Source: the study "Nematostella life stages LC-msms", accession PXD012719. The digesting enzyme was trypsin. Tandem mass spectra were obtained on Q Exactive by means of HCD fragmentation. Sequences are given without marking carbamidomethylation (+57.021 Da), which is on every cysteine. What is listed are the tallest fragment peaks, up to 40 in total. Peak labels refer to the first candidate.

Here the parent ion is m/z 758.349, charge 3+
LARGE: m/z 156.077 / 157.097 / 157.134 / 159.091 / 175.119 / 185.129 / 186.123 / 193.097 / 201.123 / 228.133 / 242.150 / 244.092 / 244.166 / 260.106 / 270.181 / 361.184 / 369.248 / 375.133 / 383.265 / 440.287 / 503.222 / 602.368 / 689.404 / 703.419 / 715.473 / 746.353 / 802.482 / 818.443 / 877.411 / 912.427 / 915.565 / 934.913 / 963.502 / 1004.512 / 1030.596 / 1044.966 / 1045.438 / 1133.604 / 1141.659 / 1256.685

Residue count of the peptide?
Its length is 19 residues.

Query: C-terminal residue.
Arginine, written R.

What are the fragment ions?
* 175.119 = y1+
* 361.184 = y3+
* 602.368 = y5+
* 703.419 = y6+
* 818.443 = y7+
* 1004.512 = y8+
* 746.353 = y12++
* 877.411 = y14++
* 934.913 = y15++
* 1044.966 = y17++
* 185.129 = b2+
* 242.150 = b3+
* 157.134 = a2+
* 159.091 = immonium W

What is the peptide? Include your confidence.
LAGYDDFNCNVWDTLKGER (99%)

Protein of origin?
Uncharacterized protein (NEMVEDRAFT_v1g105798, A7S5Z1), residues 286 to 304.

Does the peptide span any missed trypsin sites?
Count: 1. Location: after K16.

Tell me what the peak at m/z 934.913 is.
Peak at m/z 934.913, assigned y15++: the last 15 residues (DDFNCNVWDTLKGER), charge 2+.

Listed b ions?
b2 and b3.